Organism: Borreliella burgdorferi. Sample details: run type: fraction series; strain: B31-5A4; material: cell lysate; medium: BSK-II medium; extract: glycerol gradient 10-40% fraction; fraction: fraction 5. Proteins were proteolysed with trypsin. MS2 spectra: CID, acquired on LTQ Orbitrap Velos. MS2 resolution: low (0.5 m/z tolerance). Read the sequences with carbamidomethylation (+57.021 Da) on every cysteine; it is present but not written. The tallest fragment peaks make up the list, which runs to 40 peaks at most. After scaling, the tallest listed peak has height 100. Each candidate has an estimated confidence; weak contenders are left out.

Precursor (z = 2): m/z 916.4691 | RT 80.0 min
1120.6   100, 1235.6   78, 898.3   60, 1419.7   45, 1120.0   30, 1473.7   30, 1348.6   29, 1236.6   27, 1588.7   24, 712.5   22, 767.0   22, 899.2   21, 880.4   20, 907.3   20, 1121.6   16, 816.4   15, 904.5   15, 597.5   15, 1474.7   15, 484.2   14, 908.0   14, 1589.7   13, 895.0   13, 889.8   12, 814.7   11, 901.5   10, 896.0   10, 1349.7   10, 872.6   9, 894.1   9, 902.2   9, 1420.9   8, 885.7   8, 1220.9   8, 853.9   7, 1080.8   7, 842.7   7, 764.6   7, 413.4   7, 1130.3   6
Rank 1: DIAIALDPATSELYDPK
How sure: 99%
Mods: none
Calculated mass: 1830.9251 Da
Precursor mass error: -0.8 ppm
Share of listed intensity explained: 64%
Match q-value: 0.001
Source protein: Enolase (eno, O51312)
Neutral mass: 1830.924 Da
Residues whose order the peaks leave open: D1-A3, P8-A9, T10-Y14, P16-K17
Annotated peaks:
1120.6  y10
1235.6  y11
1419.7  y13
1473.7  b14
1348.6  y12
1236.6  y11 13C
1588.7  b15
712.5  b7
767.0  y14^2
880.4  b9
907.3  p-H2O^2
1121.6  y10 13C
597.5  b6
1474.7  b14 13C
484.2  b5
1589.7  b15 13C
1349.7  y12 13C
1420.9  y13 13C
413.4  b4